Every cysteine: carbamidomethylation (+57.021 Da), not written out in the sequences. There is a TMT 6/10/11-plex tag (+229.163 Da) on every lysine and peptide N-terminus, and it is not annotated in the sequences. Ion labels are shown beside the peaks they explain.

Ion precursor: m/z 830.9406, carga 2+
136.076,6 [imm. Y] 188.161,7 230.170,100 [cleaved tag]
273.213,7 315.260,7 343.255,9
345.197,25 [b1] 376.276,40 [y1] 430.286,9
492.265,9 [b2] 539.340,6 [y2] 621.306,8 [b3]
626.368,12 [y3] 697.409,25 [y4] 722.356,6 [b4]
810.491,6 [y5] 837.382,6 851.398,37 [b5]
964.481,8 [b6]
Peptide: DFETEIASYK, 99%
Modified residues: only the fixed ones
Bonds covered: 9 of 9
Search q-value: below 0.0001
Source protein: Eukaryotic translation initiation factor 3 subunit C (eif3c, Q6PFQ2)

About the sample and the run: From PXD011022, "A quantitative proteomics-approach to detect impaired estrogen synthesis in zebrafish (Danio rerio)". Taxonomy: Danio rerio. Sample conditions: material: testis; time: 21 days exposure. The protease used was trypsin. Acquired on Q Exactive.